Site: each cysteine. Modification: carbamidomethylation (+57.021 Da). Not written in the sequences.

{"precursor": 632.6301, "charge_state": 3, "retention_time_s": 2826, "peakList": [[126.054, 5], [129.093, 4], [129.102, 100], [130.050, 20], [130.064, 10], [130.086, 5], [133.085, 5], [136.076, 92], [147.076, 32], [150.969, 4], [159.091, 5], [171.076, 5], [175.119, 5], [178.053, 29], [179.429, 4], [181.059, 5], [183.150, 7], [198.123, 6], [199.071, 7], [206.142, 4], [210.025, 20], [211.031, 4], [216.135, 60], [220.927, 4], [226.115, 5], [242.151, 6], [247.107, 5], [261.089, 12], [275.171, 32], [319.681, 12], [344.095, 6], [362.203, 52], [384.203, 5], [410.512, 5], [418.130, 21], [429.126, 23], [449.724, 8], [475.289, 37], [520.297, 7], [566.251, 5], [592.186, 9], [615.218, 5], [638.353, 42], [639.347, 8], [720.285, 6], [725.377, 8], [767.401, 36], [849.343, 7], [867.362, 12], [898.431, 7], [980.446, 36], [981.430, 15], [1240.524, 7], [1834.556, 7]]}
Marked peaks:
y_1 +Q: 147.08
y_2 +K: 275.17
y_3 +S: 362.20
y_4 +I: 475.29
y_5 +Y: 638.35
y_5++: 319.68
y_6 +E: 767.40
y_6++: 384.20
y_7 +M: 898.43
y_7++: 449.72
y_11++: 725.38
y_1-NH3: 130.05
b_2-H2O: 199.07
b_4-H2O: 429.13
b_5-H2O: 592.19
b_6-H2O: 720.29
b_7-H2O: 867.36
b_8-H2O: 980.45
b_8-NH3: 981.43
b_10-H2O: 1240.52
int SK-H2O: 198.12
int SK: 216.14
int ME: 261.09
int KFLM: 520.30
immonium Y: 136.08
First choice: ESDDYKFLMEYISKQ
Match probability: 99%
Chemical formula: C85H126N18O29S; Share of listed intensity explained: 66%; Bonds covered: 8 of 14; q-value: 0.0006; Protein: Small ribosomal subunit protein eS12 (rps12, Q54PX9); Protein positions: 122-136; Taxon: Dictyostelium discoideum; Precursor neutral mass: 1894.868 Da

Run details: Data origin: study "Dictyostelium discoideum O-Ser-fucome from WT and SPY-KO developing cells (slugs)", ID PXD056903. The sample was taken from Dictyostelium discoideum. Conditions of this sample: strain: AX3; genotype: wild type; treatment: immunoprecipitation with anti-O-Ser-fucose antibody; extract: anti-FOS immunoprecipitate. Proteins were subjected to digestion with trypsin. Instrument: Q Exactive Plus, HCD.